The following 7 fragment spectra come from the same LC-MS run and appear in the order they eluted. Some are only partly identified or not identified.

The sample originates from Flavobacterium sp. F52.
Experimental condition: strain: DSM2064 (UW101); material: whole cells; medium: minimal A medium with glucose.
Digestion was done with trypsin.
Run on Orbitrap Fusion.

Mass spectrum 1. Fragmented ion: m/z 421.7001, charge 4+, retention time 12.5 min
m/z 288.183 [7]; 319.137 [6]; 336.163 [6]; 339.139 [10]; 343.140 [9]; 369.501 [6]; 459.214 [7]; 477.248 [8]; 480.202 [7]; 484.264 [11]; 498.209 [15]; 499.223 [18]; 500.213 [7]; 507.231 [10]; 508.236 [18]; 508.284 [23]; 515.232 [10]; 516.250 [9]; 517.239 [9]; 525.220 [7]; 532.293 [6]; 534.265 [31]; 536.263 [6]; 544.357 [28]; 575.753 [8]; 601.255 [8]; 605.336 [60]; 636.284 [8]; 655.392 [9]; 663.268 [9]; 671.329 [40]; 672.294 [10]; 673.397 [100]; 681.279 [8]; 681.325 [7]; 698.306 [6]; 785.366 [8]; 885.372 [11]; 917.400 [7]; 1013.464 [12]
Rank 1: KGFNSHPMNHGGSWK - 90%
PTMs: none | Bonds covered: 5 of 14 | Order not shown by the fragments: K1-S5, P7-M8, H10-G11, G12-K15
Interpreted peaks: internal GFN at 319.137, b6^2 at 336.163, internal NSH at 339.139, internal PMN at 343.140, y4 at 477.248, internal HPMN at 480.202, b9^2 at 507.231, b5-H2O at 516.250, b5-NH3 at 517.239, b5 at 534.265, b6 at 671.329, y7 at 785.366, b9 at 1013.464

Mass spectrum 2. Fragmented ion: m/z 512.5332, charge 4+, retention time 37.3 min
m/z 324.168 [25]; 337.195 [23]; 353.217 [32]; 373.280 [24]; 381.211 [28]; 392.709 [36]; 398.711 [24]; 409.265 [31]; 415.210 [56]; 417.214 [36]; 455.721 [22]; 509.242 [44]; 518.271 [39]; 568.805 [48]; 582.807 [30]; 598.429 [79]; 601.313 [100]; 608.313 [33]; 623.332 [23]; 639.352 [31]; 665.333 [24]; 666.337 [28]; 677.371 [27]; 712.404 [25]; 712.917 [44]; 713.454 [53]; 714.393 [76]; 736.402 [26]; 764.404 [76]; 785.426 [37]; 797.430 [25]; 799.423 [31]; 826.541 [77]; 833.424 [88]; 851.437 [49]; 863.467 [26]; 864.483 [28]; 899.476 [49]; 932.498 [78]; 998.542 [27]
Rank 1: VSGGLHGVGVSVVNALSVHMK - 90%
PTMs: none | Bonds covered: 9 of 20 | Order not shown by the fragments: V1-G7, V8-G9, S11-V12, S17-V18, H19-K21
Interpreted peaks: internal SVH at 324.168, y3 at 415.210, y5 at 601.313, b7 at 608.313, b14-NH3^2 at 623.332, y6 at 714.393, b9 at 764.404, y7 at 785.426, b10 at 863.467, y8 at 899.476, b11-H2O at 932.498, y9 at 998.542

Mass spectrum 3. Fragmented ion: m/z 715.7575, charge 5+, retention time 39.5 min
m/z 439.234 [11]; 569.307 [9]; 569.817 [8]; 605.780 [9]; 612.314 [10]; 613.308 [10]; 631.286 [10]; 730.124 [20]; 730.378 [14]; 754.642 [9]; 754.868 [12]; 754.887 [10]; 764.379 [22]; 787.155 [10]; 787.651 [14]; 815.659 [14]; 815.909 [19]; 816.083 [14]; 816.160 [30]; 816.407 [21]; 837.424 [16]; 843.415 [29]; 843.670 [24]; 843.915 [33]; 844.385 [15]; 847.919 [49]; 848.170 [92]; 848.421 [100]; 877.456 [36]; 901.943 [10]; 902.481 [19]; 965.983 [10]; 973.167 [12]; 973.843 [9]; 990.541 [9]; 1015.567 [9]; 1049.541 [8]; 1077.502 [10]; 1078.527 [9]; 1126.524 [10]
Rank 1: SVEDEVTNRVPASFLQEHDNAVFILDKEASSK - 90%
PTMs: none | Bonds covered: 9 of 31 | Order not shown by the fragments: S1-V10, P11-L15, H18-D19, N20-V22, D26-K32
Interpreted peaks: y8^2 at 439.234, y10^2 at 569.307, y7 at 764.379, y22^3 at 816.083, y15^2 at 837.424, y8 at 877.456, y16^2 at 901.943, y17^2 at 965.983, y9 at 990.541, b19^2 at 1077.502

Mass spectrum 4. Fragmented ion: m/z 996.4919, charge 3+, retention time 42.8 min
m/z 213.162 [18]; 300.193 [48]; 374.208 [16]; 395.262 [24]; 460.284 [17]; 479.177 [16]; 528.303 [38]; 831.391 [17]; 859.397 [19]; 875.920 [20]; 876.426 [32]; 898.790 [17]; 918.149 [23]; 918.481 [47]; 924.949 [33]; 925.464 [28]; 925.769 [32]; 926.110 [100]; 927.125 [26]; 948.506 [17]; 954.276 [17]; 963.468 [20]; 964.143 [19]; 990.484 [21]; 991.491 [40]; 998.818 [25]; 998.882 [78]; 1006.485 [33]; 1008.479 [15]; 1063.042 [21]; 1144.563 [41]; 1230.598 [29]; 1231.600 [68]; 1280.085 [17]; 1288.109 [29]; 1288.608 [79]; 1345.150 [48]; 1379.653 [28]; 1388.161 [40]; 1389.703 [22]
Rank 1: VISIDGDYLYVAENEMMLIDKDGQKK - 90%
PTMs: none | Bonds covered: 10 of 25 | Order not shown by the fragments: G6-D7, V11-D22, G23-K26
Interpreted peaks: b2 at 213.162, b3 at 300.193, b4-H2O at 395.262, y4 at 460.284, b5 at 528.303, y14-NH3^2 at 831.391, y16^2 at 924.949, y25^3 at 963.468, precursor-H2O^3 at 990.484, y17^2 at 1006.485, y18^2 at 1063.042, y19^2 at 1144.563, y21^2 at 1230.598, y22^2 at 1288.109, y22^2 isotope at 1288.608, y24-NH3^2 at 1379.653, y24^2 at 1388.161

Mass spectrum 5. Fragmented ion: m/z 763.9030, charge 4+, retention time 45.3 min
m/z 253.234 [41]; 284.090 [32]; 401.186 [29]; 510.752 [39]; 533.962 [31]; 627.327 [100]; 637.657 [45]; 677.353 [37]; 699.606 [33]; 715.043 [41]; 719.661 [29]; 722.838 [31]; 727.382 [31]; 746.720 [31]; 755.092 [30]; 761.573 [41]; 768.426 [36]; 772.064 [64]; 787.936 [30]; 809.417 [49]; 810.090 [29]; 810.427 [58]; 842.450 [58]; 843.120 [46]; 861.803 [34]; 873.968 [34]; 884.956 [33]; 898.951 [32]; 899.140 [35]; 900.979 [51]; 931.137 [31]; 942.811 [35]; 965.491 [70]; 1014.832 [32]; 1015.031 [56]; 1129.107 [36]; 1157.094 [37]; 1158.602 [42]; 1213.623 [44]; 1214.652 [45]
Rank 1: IIDEGVLGDLVEAEIHFDRYNPLLSPK - 60%
Interpreted peaks: y13^3 at 533.962, b6 at 627.327, y21^3 at 809.417, y22^3 at 842.450, y25^3 at 942.811, y20^2 at 1157.094, y21^2 at 1213.623

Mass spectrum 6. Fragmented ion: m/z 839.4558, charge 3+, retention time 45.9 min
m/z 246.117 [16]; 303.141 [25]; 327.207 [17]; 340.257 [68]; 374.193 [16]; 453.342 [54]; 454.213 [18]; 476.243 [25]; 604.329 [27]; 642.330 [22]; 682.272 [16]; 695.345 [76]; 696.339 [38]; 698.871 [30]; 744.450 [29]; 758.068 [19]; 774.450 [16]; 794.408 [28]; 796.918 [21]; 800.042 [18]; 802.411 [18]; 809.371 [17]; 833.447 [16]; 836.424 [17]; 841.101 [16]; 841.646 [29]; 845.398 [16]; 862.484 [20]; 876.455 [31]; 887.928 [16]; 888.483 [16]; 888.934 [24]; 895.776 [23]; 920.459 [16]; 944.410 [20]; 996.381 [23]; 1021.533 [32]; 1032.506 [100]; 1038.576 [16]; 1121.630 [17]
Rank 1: ILLIPDASQSNMIVNIVYNVGSR - 90%
PTMs: none | Bonds covered: 6 of 22 | Order not shown by the fragments: P5-S10, N11-V14, N15-I16, Y18-R23
Interpreted peaks: b3 at 340.257, b4 at 453.342, y6 at 695.345, y7 at 794.408, precursor-H2O^3 at 833.447, y9 at 1021.533, y19^2 at 1032.506, b10 at 1038.576

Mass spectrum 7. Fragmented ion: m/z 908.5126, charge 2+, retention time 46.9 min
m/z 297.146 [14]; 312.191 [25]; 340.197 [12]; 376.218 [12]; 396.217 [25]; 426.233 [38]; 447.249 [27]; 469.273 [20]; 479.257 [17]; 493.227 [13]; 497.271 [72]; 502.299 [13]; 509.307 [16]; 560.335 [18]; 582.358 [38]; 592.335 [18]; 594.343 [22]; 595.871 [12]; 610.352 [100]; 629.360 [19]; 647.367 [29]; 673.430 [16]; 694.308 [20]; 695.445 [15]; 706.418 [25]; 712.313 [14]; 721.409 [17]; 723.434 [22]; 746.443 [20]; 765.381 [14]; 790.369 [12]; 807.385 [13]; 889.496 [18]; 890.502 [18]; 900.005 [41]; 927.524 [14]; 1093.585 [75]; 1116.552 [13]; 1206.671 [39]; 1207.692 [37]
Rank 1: TPLNAIIGFTDLLAQTK - 99%
PTMs: none | Bonds covered: 10 of 16 | Order not shown by the fragments: T1-L3, G8-F9, T10-D11, Q15-K17
Interpreted peaks: b3 at 312.191, y3 at 376.218, b4 at 426.233, y4 at 447.249, a5 at 469.273, b5-H2O at 479.257, b5 at 497.271, internal PLNAI at 509.307, y5 at 560.335, a6 at 582.358, b6-H2O at 592.335, b6 at 610.352, y6 at 673.430, a7 at 695.445, b7-NH3 at 706.418, b7 at 723.434, y8 at 889.496, y8 isotope at 890.502, precursor-NH3^2 at 900.005, b9 at 927.524, y10 at 1093.585, y11 at 1206.671